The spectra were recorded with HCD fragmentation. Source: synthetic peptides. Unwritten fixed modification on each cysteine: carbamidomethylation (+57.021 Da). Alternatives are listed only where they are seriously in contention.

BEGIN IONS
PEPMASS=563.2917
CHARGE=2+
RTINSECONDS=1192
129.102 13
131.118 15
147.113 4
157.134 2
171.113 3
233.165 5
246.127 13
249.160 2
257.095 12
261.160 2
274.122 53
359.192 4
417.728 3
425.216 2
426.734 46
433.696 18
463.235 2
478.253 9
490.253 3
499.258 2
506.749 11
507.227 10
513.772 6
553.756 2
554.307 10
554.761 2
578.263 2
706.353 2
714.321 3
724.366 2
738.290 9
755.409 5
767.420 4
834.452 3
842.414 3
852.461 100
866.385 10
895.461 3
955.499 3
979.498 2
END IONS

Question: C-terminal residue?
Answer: Lysine (K)

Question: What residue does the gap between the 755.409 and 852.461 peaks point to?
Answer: gap=97.052; residue=proline (P); residue mass=97.053

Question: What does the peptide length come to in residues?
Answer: 9 residues.

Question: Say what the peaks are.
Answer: 852.461 is y7, 274.122 is b2, 426.734 is y7 2+, 246.127 is a2, 129.102 is y1-H2O, 506.749 is y8 2+, 755.409 is y6, 147.113 is y1, 706.353 is int. PPGKYY

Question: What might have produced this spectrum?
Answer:
* LCPPGKYYK (0.99)

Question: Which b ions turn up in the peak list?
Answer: b2.

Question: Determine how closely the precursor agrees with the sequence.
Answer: The m/z should be 563.2917 in theory, so the error is 0.0 ppm.

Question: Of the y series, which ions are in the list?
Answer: y1, y6, y7 and y8.